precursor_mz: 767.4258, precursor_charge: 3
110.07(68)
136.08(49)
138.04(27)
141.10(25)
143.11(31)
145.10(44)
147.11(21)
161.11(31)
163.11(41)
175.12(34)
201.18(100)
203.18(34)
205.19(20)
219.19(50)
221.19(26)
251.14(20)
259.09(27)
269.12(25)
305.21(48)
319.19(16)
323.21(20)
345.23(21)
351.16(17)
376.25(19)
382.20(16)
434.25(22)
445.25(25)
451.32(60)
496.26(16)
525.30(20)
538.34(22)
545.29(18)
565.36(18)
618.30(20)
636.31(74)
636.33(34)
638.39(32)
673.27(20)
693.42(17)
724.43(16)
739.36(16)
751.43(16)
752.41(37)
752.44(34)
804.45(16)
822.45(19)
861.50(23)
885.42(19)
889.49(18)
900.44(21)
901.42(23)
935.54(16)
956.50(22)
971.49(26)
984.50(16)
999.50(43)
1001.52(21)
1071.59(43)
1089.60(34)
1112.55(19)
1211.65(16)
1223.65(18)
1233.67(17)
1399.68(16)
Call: [+304.2054]-YGLNHVTYLIEQNK[+304.2054]
Reliability: 99%
Mods: an iTRAQ 8-plex tag on the N-terminus and an iTRAQ 8-plex tag on K14 | Precursor error: -10.0 ppm | Residues the ladder does not order: Y1-G2, V6-T7, Y8-L9
Interpreted peaks: 110.07 is immonium H, 136.08 is immonium Y, 305.21 is intact tag, 445.25 is b5++, 451.32 is y1, 525.30 is b2, 565.36 is y2, 638.39 is b3, 693.42 is y3, 752.44 is b4, 804.45 is b11++, 822.45 is y4, 889.49 is b5, 935.54 is y5, 1071.59 is b7-H2O, 1089.60 is b7

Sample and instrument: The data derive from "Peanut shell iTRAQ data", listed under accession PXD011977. The sample material stems from Arachis hypogaea. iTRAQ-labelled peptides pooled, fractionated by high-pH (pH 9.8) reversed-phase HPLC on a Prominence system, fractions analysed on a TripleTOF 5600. Experimental condition: run type: fraction series; material: shell; extract: high-pH reversed-phase peptide fraction; itraq channels: mixed treatment conditions. Proteins were subjected to digestion with trypsin. Note that the instrument was TripleTOF 5600.